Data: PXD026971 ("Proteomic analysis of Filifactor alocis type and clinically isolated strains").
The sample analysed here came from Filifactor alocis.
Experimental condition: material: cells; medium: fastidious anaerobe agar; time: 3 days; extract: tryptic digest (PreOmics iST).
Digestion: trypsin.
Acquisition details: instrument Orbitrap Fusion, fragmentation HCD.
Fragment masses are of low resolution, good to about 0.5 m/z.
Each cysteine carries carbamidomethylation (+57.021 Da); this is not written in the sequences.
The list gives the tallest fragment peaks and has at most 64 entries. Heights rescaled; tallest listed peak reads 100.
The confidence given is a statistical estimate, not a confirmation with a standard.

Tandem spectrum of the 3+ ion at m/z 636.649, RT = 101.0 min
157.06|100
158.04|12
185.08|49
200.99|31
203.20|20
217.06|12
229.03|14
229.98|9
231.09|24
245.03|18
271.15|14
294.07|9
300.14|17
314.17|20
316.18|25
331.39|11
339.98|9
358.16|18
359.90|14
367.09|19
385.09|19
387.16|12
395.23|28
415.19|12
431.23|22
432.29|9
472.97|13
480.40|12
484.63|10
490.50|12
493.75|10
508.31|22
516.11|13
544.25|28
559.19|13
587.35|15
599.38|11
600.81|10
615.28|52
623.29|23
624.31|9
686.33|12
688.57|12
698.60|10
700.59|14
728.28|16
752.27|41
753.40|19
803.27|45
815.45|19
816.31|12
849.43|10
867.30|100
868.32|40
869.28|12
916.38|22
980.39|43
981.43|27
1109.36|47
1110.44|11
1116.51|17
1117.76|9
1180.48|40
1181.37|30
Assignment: AIMVEAIAELDEDLTM[+15.9949]K - near certain, 99%
PTMs: oxidation on M16 | Molecular formula: C81H138N18O30S2 | Monoisotopic mass: 1906.9268 Da | Bonds covered: 14 of 16 | Protein match: Elongation factor G (fusA, D6GR12) | Protein's organism: Filifactor alocis | Precursor neutral mass: 1906.925 Da | Stretches of unproven order: A1-I2, M16-K17
Matched peaks:
157.06|100 (a2)
158.04|12 (unassigned)
185.08|49 (b2)
200.99|31 (unassigned)
203.20|20 (unassigned)
217.06|12 (unassigned)
229.03|14 (unassigned)
229.98|9 (unassigned)
231.09|24 (unassigned)
245.03|18 (unassigned)
271.15|14 (unassigned)
294.07|9 (y2)
300.14|17 (unassigned)
314.17|20 (unassigned)
316.18|25 (b3)
331.39|11 (unassigned)
339.98|9 (unassigned)
358.16|18 (unassigned)
359.90|14 (unassigned)
367.09|19 (unassigned)
385.09|19 (unassigned)
387.16|12 (a4)
395.23|28 (y3)
415.19|12 (b4)
431.23|22 (unassigned)
432.29|9 (unassigned)
472.97|13 (unassigned)
480.40|12 (unassigned)
484.63|10 (unassigned)
490.50|12 (unassigned)
493.75|10 (unassigned)
508.31|22 (y4)
516.11|13 (unassigned)
544.25|28 (b5)
559.19|13 (unassigned)
587.35|15 (unassigned)
599.38|11 (unassigned)
600.81|10 (unassigned)
615.28|52 (b6)
623.29|23 (y5)
624.31|9 (y5 M+1)
686.33|12 (unassigned)
688.57|12 (unassigned)
698.60|10 (unassigned)
700.59|14 (unassigned)
728.28|16 (b7)
752.27|41 (y6)
753.40|19 (y6 M+1)
803.27|45 (unassigned)
815.45|19 (unassigned)
816.31|12 (unassigned)
849.43|10 (unassigned)
867.30|100 (y7)
868.32|40 (y7 M+1)
869.28|12 (unassigned)
916.38|22 (unassigned)
980.39|43 (y8)
981.43|27 (y8 M+1)
1109.36|47 (y9)
1110.44|11 (y9 M+1)
1116.51|17 (unassigned)
1117.76|9 (unassigned)
1180.48|40 (y10)
1181.37|30 (y10 M+1)